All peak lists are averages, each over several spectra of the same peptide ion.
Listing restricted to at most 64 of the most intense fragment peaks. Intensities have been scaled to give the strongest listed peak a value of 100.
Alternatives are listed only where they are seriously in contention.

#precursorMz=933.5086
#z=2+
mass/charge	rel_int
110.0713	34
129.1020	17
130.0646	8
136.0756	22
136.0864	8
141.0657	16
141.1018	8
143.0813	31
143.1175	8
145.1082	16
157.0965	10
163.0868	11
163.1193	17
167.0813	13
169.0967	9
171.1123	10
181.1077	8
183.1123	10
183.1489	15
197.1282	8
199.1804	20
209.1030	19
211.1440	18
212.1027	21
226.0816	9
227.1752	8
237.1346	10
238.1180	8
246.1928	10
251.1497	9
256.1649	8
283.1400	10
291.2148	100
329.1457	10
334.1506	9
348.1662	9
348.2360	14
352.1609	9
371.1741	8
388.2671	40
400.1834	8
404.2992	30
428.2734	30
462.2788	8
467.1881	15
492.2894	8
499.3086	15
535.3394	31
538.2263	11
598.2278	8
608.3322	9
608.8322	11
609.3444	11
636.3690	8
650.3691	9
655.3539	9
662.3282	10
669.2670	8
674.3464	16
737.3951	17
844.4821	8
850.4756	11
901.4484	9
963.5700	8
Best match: (itraq4)-IDVSDLVEEIFNGK(itraq4) 90%
Modified residues: an iTRAQ 4-plex tag on the N-terminus and an iTRAQ 4-plex tag on K14 | Formula: C78[13C]6H136N18[15N]2O27 | Matched intensity: 18% | Bond coverage: 5 of 13 | From protein: Uncharacterized protein PF3D7_0210200 (PF3D7_0210200, O96185)
Annotated peaks: 145.1082 -> whole tag; 291.2148 -> y1; 348.2360 -> y2; 462.2788 -> y3; 609.3444 -> y4; 674.3464 -> b5

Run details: The specimen is from Plasmodium falciparum. For these spectra the fragmentation method was HCD.